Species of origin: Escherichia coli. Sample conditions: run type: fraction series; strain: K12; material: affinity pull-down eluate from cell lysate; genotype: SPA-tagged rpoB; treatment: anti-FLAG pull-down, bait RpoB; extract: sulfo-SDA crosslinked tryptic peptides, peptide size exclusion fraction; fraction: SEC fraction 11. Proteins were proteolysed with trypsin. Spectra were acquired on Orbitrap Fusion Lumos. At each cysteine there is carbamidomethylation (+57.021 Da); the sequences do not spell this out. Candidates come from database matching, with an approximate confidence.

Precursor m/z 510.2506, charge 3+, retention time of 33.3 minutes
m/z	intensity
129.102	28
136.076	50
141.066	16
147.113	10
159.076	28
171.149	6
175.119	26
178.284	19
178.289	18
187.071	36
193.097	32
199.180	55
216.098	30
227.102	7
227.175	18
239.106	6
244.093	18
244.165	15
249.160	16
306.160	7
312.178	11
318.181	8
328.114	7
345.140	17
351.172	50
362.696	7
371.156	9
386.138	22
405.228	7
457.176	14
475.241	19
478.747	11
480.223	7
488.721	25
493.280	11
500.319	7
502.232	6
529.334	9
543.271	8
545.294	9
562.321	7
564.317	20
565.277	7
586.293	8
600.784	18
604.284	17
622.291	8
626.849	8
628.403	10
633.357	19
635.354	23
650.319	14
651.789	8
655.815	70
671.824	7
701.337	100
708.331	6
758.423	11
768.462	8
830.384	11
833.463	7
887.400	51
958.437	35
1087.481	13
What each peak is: {"y1+": 175.119, "y2+": 312.178, "y3+": 475.241, "y4+": 604.284, "y5+": 701.337, "y5++": 351.172, "y6+": 830.384, "y7+": 887.400, "y8+": 958.437, "y9+": 1087.481, "y11++": 651.789, "y12++": 708.331, "b2+": 227.175, "a2+": 199.180, "internal TNE": 345.140, "imm. Y": 136.076}
Call: ILTNEAGEPEYHR (50%); LLTNEAGEPEYHR (50%)
Mass alone cannot separate the I and L versions.
Observed mass: 1527.730 Da